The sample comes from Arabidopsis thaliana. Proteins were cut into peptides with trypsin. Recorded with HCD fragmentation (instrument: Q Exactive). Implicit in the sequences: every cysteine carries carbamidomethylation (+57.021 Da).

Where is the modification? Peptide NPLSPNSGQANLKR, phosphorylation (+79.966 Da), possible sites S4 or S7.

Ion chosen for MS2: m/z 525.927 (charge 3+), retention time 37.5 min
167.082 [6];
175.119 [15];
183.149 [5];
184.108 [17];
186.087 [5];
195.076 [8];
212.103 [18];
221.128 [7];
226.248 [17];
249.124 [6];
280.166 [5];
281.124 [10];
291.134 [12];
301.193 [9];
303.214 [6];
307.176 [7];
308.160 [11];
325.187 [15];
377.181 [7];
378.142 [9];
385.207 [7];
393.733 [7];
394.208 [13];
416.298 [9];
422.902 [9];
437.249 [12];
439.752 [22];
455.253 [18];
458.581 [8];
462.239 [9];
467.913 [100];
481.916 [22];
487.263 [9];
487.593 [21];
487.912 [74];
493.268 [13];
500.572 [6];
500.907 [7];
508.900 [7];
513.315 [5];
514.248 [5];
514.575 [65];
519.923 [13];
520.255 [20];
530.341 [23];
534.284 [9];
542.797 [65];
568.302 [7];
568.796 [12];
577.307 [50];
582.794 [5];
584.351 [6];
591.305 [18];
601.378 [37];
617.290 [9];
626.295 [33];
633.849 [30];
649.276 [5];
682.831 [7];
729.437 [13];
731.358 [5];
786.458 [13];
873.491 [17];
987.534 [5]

The location is S4: NPLS(+79.97)PNSGQANLKR. The modification must be on S4, not on S7, to fit y_8²⁺ at 437.249, y_10²⁺ at 542.797 and y_8 at 873.491.

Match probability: 99%
Explained peaks: 175.12 y_1, 184.11 a_2, 186.09 int. GQ, 195.08 b_2-NH3, 212.10 b_2, 301.19 y_5²⁺, 303.21 y_2, 307.18 b_3-H2O, 308.16 b_3-NH3, 325.19 b_3, 378.14 int. PLS(+79.97), 393.73 y_7²⁺, 394.21 b_4-H3PO4, 416.30 y_3, 437.25 y_8²⁺, 487.91 y_13³⁺, 493.27 prec-H3PO4³⁺, 513.32 y_4-NH3, 519.92 prec-H2O³⁺, 520.26 prec-NH3³⁺, 530.34 y_4, 534.28 y_10-NH3²⁺, 542.80 y_10²⁺, 577.31 y_11-H3PO4²⁺, 584.35 y_5-NH3, 601.38 y_5, 617.29 y_11-H2O²⁺, 626.30 y_11²⁺, 633.85 y_12-H3PO4²⁺, 682.83 y_12²⁺, 729.44 y_6, 731.36 y_13²⁺, 786.46 y_7, 873.49 y_8, 987.53 y_9